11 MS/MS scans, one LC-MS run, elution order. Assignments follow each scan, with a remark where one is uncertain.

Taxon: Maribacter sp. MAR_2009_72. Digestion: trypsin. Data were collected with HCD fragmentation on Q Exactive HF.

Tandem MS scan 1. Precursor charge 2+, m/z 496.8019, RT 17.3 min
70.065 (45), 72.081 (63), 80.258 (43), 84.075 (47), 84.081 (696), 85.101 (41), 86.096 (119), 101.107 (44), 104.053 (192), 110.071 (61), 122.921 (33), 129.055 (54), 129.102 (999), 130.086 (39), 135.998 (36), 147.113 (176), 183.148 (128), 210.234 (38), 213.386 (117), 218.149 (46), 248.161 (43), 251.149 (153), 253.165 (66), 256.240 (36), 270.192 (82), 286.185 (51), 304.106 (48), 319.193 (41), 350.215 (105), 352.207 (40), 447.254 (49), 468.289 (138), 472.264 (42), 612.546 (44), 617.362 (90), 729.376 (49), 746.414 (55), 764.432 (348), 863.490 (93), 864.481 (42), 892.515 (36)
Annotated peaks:
  147.11 y1
  218.15 y2
  319.19 y3
  447.25 y4
  617.36 y6
  764.43 y7
  863.49 y8
  129.10 y1-H2O
  130.09 y1-NH3
  746.41 y7-H2O
  101.11 a1
  72.08 imm(V)
  84.08 imm(K-NH3)
Call: KVFAVQTAK at M+1 (0.99)

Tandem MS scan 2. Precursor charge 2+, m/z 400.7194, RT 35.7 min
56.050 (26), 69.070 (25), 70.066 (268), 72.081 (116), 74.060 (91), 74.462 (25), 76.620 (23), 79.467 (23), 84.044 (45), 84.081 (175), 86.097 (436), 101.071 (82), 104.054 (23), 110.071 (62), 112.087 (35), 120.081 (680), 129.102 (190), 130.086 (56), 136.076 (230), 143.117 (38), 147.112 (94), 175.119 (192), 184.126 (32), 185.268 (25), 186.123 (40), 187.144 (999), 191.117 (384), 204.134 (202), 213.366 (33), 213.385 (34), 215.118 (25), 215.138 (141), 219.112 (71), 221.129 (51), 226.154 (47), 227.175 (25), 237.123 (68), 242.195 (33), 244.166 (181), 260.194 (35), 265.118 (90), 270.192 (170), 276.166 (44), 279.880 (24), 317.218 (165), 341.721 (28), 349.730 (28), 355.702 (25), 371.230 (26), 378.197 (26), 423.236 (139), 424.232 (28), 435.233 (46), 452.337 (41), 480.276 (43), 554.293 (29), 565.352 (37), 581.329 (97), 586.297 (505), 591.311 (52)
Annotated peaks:
  147.11 y1
  204.13 y2
  317.22 y3
  480.28 y4
  581.33 y5
  219.11 b2
  129.10 y1-H2O
  130.09 y1-NH3
  186.12 y2-H2O
  191.12 a2
  74.06 imm(T)
  84.08 imm(K-NH3)
  86.10 imm(L/I)
  120.08 imm(F)
  136.08 imm(Y)
Call: AFTYLGK at M+1 (0.85)

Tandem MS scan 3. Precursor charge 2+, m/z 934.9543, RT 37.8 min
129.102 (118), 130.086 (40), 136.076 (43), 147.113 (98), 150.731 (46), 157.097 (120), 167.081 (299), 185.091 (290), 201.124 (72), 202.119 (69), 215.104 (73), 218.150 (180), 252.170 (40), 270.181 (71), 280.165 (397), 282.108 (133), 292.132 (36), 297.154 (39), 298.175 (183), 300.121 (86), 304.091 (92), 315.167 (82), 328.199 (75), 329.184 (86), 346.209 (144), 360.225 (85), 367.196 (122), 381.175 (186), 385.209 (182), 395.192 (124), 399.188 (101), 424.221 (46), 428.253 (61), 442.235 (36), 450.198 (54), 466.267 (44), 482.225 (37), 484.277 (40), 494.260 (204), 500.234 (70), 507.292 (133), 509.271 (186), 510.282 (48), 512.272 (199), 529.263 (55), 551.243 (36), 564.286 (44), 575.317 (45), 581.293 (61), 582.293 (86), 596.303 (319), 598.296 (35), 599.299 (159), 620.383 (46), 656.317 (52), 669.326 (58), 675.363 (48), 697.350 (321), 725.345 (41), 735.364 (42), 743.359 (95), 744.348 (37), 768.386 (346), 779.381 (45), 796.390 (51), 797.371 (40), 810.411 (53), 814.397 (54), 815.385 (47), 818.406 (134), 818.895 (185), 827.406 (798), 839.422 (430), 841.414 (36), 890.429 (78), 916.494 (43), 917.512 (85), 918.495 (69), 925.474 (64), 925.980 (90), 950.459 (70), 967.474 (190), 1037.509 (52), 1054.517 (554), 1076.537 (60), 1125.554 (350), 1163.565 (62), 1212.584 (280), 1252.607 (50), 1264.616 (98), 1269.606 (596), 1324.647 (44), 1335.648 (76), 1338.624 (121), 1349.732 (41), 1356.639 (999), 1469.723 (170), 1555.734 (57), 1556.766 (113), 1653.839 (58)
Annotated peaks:
  147.11 y1
  218.15 y2
  346.21 y3
  509.27 y4
  596.30 y5
  697.35 y6
  768.39 y7
  839.42 y8
  967.47 y9
  1054.52 y10
  1125.55 y11
  1212.58 y12
  1269.61 y13
  1356.64 y14
  1469.72 y15
  735.36 y15 2+
  1556.77 y16
  827.41 y17 2+
  215.10 b2
  399.19 b4
  512.27 b5
  599.30 b6
  656.32 b7
  743.36 b8
  814.40 b9
  129.10 y1-H2O
  130.09 y1-NH3
  201.12 y2-NH3
  328.20 y3-H2O
  329.18 y3-NH3
  950.46 y9-NH3
  1338.62 y14-H2O
  818.41 y17-H2O 2+
  818.90 y17-NH3 2+
  381.18 b4-H2O
  494.26 b5-H2O
  581.29 b6-H2O
  725.35 b8-H2O
  796.39 b9-H2O
  484.28 a5
  157.10 int(PS-CO)
  167.08 int(PS-H2O)
  185.09 int(PS)
  280.17 int(PSL-H2O)
  282.11 int(DPS-H2O)
  292.13 int(YQ)
  298.18 int(PSL)
  300.12 int(DPS)
  385.21 int(PSLS)
  450.20 int(SYQA)
  529.26 int(PSLSGS)
  136.08 imm(Y)
  582.29 b6-H2O M+1
Call: VDPSLSGSASQAATSYQAK at M+1 (0.99)

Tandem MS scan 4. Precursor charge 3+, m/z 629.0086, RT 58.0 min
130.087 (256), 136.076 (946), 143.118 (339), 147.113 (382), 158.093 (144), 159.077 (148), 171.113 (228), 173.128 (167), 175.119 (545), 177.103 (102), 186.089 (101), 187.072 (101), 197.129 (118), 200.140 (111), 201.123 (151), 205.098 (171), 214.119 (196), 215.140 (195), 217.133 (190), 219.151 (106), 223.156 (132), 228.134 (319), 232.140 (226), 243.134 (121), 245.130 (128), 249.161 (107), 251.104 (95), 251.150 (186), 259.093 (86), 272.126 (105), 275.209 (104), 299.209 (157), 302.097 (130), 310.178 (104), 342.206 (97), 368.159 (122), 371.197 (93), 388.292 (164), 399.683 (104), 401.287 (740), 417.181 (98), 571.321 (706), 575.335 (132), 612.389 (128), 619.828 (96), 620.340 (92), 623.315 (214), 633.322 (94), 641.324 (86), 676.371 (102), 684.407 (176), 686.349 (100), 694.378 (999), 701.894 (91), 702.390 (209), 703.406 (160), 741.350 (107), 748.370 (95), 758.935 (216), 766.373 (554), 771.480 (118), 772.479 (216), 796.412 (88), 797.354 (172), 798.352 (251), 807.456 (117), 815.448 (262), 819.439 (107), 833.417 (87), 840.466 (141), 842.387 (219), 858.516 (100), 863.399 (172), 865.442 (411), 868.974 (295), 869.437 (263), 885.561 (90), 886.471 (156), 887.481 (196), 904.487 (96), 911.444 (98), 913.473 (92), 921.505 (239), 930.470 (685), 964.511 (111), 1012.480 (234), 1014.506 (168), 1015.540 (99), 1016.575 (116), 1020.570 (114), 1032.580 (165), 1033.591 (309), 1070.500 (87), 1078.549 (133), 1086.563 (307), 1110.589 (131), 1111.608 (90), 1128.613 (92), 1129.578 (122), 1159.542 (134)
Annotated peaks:
  147.11 y1
  694.38 y6
  807.46 y7
  921.51 y8
  1020.57 y9
  251.15 b2
  623.32 b6
  865.44 b8
  964.51 b9
  1078.55 b10
  130.09 y1-NH3
  676.37 y6-H2O
  217.13 b4-H2O 2+
  223.16 a2
  272.13 int(VN[+0.9840]G)
  302.10 int(N[+0.9840]GE)
  136.08 imm(Y)
Call: HITVN[+0.9840]GELVNIPSYSLK (0.45); else HITVN[+0.9840]GEIVNIPSYSLK (0.45)
Mass alone cannot separate the I and L versions.

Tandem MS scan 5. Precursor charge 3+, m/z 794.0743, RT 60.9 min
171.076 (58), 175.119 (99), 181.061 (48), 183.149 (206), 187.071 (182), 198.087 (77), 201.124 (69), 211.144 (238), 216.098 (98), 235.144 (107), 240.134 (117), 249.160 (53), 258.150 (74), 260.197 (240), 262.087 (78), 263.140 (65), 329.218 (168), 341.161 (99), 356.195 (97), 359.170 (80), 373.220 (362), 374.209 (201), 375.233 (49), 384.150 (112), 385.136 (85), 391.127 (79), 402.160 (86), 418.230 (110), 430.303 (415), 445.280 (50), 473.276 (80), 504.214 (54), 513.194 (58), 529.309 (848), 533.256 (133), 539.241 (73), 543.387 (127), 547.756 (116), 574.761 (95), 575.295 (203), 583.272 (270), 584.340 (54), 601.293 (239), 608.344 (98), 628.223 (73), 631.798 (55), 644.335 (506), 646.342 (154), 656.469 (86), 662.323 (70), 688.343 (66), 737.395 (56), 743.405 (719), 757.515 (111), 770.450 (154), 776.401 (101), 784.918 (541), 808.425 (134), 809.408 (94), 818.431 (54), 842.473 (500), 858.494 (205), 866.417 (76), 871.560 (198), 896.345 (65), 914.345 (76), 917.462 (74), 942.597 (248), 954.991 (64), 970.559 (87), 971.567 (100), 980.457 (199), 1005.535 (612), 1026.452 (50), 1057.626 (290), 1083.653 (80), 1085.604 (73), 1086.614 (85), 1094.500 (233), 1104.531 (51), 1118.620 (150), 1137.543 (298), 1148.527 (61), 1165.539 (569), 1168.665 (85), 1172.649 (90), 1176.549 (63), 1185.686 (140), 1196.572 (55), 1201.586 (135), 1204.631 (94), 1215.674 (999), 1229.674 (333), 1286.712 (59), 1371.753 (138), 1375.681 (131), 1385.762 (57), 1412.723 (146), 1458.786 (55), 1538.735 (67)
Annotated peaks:
  175.12 y1
  373.22 y3
  529.31 y5
  644.34 y6
  743.41 y7
  842.47 y8
  1005.54 y9
  1118.62 y10
  1215.67 y11
  608.34 y11 2+
  1286.71 y12
  575.30 b5
  662.32 b6
  866.42 b8
  980.46 b9
  1094.50 b10
  547.76 b10 2+
  1165.54 b11
  583.27 b11 2+
  631.80 b12 2+
  1375.68 b13
  688.34 b13 2+
  1538.74 b14
  356.20 y3-NH3
  539.24 b10-NH3 2+
  574.76 b11-NH3 2+
  1137.54 a11
  183.15 int(PL-CO)
  211.14 int(PL)
  235.14 int(YV-CO)
  263.14 int(YV)
  374.21 int(PLY)
  473.28 int(PLYV)
Call: VRGFN[+0.9840]SFGNNAPLYVVDGVPTR (0.90)

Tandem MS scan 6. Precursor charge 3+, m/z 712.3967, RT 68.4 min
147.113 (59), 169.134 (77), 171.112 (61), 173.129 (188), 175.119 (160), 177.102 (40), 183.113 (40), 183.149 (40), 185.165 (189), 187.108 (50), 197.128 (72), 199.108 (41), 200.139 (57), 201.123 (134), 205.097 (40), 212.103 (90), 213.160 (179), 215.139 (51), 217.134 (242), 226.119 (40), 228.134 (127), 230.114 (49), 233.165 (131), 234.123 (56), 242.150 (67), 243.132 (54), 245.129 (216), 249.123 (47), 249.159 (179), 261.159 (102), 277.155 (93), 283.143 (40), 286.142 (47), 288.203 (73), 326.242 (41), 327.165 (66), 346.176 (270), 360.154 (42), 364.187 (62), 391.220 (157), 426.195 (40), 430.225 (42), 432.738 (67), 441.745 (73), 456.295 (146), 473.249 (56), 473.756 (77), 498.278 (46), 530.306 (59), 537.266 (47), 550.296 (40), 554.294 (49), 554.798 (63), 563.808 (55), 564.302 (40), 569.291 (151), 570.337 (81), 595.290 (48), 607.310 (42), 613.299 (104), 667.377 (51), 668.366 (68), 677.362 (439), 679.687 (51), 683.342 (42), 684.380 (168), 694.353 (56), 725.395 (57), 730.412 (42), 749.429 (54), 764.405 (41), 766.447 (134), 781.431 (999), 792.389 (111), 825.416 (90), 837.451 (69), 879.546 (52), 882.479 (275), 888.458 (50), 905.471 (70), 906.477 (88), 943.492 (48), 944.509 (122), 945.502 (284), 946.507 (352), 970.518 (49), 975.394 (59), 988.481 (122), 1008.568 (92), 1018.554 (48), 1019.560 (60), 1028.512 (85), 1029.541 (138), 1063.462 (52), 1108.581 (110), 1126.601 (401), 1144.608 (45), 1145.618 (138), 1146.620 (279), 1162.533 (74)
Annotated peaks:
  175.12 y1
  456.30 y4
  570.34 y5
  684.38 y6
  781.43 y7
  391.22 y7 2+
  882.48 y8
  441.75 y8 2+
  1029.54 y9
  1126.60 y10
  563.81 y10 2+
  213.16 b2
  326.24 b3
  766.45 b8
  1008.57 b10
  277.16 y5-NH3 2+
  764.41 y7-NH3
  432.74 y8-H2O 2+
  1108.58 y10-H2O
  554.80 y10-H2O 2+
  185.17 a2
  212.10 int(TGA-H2O)
  230.11 int(TGA)
  242.15 int(GAL)
  327.17 int(PTGA)
  346.18 int(PFT)
  569.29 int(PTGALE)
Call: VILNPTGALEPFTPNNPLAR at M+1 (0.99)

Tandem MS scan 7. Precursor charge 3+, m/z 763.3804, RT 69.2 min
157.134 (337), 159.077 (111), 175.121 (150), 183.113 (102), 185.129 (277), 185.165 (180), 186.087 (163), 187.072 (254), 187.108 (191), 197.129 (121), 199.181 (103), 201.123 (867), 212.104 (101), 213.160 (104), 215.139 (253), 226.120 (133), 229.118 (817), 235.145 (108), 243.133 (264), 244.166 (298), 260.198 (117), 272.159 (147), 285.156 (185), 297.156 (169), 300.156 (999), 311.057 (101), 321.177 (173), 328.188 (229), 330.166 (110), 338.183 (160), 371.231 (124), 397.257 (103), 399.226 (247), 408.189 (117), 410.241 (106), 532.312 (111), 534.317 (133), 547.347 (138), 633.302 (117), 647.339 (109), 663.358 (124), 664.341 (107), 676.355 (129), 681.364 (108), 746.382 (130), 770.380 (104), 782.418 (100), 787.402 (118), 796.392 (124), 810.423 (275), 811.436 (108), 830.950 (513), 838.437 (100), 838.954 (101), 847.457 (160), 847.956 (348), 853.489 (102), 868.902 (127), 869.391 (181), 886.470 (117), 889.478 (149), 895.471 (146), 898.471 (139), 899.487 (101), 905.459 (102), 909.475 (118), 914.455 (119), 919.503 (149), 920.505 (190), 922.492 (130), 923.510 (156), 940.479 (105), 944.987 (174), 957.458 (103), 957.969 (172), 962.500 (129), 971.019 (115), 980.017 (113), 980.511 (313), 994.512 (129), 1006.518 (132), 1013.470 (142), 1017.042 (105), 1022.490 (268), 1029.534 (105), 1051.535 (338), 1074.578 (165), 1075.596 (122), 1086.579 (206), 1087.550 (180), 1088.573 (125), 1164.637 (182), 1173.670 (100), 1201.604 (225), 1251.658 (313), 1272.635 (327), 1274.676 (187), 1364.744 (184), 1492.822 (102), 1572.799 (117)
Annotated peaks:
  260.20 y2
  397.26 y3
  534.32 y4
  663.36 y5
  810.42 y6
  923.51 y7
  1086.58 y8
  1201.60 y9
  1272.64 y10
  1572.80 y13
  185.13 b2
  300.16 b3
  399.23 b4
  157.13 a2
  272.16 a3
  371.23 a4
  285.16 int(VNA)
Call: IADVNAMSNVADYIFEHHLK at M+1 (0.95)

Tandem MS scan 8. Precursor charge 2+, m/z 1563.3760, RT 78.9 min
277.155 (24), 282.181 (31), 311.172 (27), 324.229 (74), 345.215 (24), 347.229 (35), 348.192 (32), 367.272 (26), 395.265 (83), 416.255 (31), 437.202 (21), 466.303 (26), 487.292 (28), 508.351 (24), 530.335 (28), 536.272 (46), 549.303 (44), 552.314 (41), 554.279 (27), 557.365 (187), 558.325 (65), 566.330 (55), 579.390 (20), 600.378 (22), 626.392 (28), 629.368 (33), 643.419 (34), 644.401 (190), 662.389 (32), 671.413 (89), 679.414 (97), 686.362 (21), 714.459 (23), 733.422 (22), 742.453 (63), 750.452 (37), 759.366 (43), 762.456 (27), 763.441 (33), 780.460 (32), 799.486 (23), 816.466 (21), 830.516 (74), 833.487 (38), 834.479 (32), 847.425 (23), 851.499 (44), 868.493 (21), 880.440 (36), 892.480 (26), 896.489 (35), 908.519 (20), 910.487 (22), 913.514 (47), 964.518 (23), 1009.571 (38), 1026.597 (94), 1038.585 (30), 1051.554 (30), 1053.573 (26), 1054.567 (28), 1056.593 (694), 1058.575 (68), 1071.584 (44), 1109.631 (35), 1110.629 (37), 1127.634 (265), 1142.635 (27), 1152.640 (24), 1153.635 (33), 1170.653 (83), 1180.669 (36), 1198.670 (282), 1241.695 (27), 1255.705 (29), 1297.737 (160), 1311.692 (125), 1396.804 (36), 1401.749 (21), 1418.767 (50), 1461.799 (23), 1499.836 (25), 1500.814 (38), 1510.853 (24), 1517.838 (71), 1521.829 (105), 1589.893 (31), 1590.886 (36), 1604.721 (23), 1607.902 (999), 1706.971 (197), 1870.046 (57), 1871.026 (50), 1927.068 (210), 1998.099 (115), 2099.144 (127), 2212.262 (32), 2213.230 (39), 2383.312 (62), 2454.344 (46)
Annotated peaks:
  347.23 y3
  557.37 y5
  644.40 y6
  1056.59 y10
  1297.74 y13
  1396.80 y14
  1510.85 y15
  1607.90 y16
  1706.97 y17
  1870.05 y18
  2099.14 y21
  2454.34 y25
  277.16 b2
  348.19 b3
  558.33 b5
  671.41 b6
  742.45 b7
  913.51 b9
  1026.60 b10
  1255.71 b13
  1418.77 b14
  1517.84 b15
  1927.07 b19
  1998.10 b20
  626.39 y6-H2O
  1038.59 y10-H2O
  1589.89 y16-H2O
  1590.89 y16-NH3
  896.49 b9-NH3
  1009.57 b10-NH3
  1109.63 b11-H2O
  1110.63 b11-NH3
  1180.67 b12-H2O
  1401.75 b14-NH3
  1499.84 b15-H2O
  1500.81 b15-NH3
  530.34 a5
  643.42 a6
  714.46 a7
  282.18 int(LAP)
  311.17 int(VPN)
  324.23 int(PLL)
  395.27 int(LAPL)
  552.31 int(PNVVAA)
  566.33 int(PLLAGN)
Call: YLAPLLAGNLTAGYVPNVVAAPESVSPLTVK at M+1 (0.99)

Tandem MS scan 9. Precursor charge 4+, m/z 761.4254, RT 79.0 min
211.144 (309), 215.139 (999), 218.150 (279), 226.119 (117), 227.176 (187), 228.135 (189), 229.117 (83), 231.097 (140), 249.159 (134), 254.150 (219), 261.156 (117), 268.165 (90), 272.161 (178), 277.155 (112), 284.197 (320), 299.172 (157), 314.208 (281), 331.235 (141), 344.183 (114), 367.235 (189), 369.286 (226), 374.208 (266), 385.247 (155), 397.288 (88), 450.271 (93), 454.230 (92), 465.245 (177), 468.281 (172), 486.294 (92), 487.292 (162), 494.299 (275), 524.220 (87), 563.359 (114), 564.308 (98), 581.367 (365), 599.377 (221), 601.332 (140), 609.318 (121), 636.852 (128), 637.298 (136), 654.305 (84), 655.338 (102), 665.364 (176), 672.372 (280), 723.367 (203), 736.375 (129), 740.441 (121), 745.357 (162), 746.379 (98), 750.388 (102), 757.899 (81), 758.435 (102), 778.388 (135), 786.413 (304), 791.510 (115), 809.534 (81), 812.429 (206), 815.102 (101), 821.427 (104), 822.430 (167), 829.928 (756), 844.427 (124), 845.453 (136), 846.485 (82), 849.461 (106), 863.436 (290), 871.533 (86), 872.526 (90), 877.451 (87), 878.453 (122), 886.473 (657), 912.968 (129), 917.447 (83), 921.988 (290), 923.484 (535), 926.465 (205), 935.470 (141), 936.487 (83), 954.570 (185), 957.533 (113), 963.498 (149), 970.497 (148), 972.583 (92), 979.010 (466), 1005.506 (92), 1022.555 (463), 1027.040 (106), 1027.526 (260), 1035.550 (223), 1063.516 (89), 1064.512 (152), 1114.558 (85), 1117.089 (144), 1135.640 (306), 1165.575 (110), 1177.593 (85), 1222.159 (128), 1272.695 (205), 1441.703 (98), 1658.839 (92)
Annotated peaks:
  218.15 y2
  331.24 y3
  494.30 y4
  609.32 y5
  723.37 y6
  822.43 y7
  923.48 y8
  1022.56 y9
  1135.64 y10
  1272.70 y11
  636.85 y11 2+
  672.37 y12 2+
  757.90 y14 2+
  786.41 y15 2+
  1658.84 y16
  829.93 y16 2+
  886.47 y17 2+
  921.99 y18 2+
  979.01 y19 2+
  1035.55 y20 2+
  1117.09 y21 2+
  1222.16 y23 2+
  815.10 y23 3+
  215.14 b2
  314.21 b3
  385.25 b4
  486.29 b5
  599.38 b6
  972.58 b9
  821.43 y16-NH3 2+
  970.50 y19-NH3 2+
  1027.04 y20-NH3 2+
  367.24 b4-H2O
  468.28 b5-H2O
  581.37 b6-H2O
  791.51 b8-H2O
  954.57 b9-H2O
  211.14 int(LP)
  228.14 int(LN)
  249.16 int(LY-CO)
  254.15 int(VAT-H2O)
  272.16 int(VAT)
  277.16 int(LY)
  284.20 int(LVA)
  299.17 int(LNA)
  374.21 int(PLY)
  487.29 int(LPLY)
  601.33 int(PLYLN)
Call: TLVATLPLYLNALSGNGAHLVTVNDYLAK at M+1 (0.99)

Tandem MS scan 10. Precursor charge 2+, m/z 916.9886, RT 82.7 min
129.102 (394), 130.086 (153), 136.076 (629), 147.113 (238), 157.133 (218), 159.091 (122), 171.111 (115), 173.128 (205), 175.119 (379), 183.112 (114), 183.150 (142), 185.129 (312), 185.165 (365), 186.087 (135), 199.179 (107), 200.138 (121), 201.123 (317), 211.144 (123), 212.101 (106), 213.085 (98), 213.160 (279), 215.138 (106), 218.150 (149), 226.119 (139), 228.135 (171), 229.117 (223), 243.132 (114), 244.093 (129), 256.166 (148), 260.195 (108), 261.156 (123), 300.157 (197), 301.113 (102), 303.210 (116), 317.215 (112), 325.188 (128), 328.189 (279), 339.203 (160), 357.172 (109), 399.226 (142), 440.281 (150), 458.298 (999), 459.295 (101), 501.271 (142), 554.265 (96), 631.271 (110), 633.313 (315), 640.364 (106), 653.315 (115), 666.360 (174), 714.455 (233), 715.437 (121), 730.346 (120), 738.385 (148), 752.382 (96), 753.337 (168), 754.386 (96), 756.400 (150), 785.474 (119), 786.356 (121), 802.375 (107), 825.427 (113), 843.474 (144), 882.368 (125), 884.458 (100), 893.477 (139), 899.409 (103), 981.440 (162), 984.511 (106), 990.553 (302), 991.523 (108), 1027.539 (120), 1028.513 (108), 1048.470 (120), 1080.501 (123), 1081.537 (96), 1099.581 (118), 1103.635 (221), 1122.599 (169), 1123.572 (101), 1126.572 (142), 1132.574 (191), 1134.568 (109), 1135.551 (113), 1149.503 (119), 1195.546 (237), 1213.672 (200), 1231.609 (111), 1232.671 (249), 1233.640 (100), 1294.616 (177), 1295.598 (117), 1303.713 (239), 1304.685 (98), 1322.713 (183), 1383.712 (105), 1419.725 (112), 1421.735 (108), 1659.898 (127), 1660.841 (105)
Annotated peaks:
  147.11 y1
  260.20 y2
  458.30 y4
  843.47 y7
  990.55 y8
  1103.64 y9
  1232.67 y10
  1303.71 y11
  213.16 b2
  328.19 b3
  399.23 b4
  730.35 b7
  129.10 y1-H2O
  130.09 y1-NH3
  440.28 y4-H2O
  825.43 b8-H2O
  185.17 a2
  300.16 int(LDA)
Call: VLDAMAEIFE[+14.0157]EIPTLK (0.45); else VLDAMAEIFEE[+14.0157]IPTLK (0.45)
These differ only in where the modification sits.

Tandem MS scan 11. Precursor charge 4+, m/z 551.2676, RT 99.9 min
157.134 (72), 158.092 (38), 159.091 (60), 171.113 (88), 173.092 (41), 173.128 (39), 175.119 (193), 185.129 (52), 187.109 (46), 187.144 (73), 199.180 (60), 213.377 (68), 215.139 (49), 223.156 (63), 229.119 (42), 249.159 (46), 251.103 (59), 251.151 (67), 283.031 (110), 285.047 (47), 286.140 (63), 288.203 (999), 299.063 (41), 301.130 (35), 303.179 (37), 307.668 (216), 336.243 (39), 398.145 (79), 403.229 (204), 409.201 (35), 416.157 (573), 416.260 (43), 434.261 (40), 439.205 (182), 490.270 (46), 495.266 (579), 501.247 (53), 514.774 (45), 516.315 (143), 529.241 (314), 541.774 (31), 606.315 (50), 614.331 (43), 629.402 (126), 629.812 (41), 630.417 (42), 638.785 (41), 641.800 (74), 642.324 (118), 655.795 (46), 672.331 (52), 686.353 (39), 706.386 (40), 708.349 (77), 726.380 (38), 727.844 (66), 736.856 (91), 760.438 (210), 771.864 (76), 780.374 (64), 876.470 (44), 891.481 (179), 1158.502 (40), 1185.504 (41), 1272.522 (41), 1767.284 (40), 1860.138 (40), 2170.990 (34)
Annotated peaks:
  175.12 y1
  288.20 y2
  403.23 y3
  516.32 y4
  629.40 y5
  760.44 y6
  891.48 y7
  514.77 y8 2+
  708.35 y12 2+
  736.86 y13 2+
  780.37 y14 2+
  416.16 b3
  529.24 b4
  642.32 b5
  655.80 b12 2+
  158.09 y1-NH3
  727.84 y13-H2O 2+
  771.86 y14-NH3 2+
  398.15 b3-H2O
  251.10 a2
  501.25 a4
  614.33 a5
  223.16 int(HI-CO)
  229.12 int(ID)
  251.15 int(HI)
  301.13 int(YH)
Call: DYHIISGGTDNHMMLIDLR at M+1 (0.99)